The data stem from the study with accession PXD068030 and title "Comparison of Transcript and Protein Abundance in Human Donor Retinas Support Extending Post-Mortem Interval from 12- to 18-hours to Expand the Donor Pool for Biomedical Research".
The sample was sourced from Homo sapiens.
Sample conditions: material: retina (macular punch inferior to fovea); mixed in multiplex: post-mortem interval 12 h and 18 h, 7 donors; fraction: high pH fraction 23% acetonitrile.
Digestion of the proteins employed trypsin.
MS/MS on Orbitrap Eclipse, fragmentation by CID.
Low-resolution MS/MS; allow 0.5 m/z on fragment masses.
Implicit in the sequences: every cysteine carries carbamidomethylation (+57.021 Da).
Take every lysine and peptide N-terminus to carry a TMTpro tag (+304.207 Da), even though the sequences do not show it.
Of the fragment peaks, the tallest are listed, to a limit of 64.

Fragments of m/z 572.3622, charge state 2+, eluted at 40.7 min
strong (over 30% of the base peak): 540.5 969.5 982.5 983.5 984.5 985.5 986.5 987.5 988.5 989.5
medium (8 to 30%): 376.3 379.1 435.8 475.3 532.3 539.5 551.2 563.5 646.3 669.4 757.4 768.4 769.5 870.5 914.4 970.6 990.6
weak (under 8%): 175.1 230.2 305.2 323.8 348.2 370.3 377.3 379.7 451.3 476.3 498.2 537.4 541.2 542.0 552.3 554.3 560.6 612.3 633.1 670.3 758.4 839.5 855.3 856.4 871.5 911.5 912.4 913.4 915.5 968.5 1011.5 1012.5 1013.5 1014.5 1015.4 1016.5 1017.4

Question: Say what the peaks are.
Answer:
ion	m/z
y1	175.1
a1	348.2
y3-NH3	370.3
b1	376.3
b1 M+1	377.3
b2	475.3
b2 M+1	476.3
y4-NH3	498.2
b3	532.3
parent-H2O++	563.5
y5	612.3
y6	669.4
y6 M+1	670.3
b5	757.4
b5 M+1	758.4
y7	768.4
y7 M+1	769.5
b6	870.5
b6 M+1	871.5
b7	969.5
b7 M+1	970.6

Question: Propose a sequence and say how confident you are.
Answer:
  AVGPQLVR, probability 0.99

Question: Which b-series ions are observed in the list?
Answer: b1, b2, b3, b5, b6 and b7.

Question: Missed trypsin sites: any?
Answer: Zero missed sites.